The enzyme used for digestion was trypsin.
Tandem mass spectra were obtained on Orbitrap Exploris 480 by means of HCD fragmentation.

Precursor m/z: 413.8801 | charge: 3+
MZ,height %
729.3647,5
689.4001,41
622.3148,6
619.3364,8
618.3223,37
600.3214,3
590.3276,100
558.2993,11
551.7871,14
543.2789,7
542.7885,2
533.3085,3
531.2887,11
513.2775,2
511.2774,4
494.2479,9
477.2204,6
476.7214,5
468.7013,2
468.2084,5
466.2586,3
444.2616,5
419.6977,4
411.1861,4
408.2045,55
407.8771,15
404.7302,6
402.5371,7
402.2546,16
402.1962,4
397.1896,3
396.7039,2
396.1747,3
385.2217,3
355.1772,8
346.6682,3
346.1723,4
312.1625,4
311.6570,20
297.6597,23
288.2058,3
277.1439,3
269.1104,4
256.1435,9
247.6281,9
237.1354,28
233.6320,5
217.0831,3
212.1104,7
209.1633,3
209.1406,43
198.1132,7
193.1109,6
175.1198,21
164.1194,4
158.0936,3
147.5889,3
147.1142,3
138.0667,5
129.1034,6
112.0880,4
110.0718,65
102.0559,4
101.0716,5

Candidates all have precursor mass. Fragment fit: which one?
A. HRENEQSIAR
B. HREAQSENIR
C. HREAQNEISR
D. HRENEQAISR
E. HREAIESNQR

Answer: B, HREAQSENIR. How many b and y ions match? 4 for A, 14 for B, 9 for C, 4 for D and 6 for E.

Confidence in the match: high, 99%
Ion assignments: 101.07 = imm Q, 102.06 = imm E, 110.07 = imm H, 112.09 = imm R-17, 147.59 = b2(2+), 158.09 = y1-17, 175.12 = y1, 193.11 = y3-17(2+), 212.11 = b3(2+), 217.08 = int SE, 247.63 = b4(2+), 277.14 = b2-17, 288.21 = y2, 311.66 = b5(2+), 346.17 = b6-18(2+), 346.67 = b6-17(2+), 355.18 = b6(2+), 385.22 = y3-17, 402.25 = y3, 407.88 = precursor-18(3+), 408.20 = precursor-17(3+), 411.19 = b7-17(2+), 419.70 = b7(2+), 466.26 = a4, 468.21 = b8-17(2+), 476.72 = b8(2+), 477.22 = b4-17, 494.25 = b4, 513.28 = y4-18, 531.29 = y4, 542.79 = y9-18(2+), 543.28 = y9-17(2+), 551.79 = y9(2+), 600.32 = y5-18, 618.32 = y5, 622.31 = b5, 729.36 = y6-17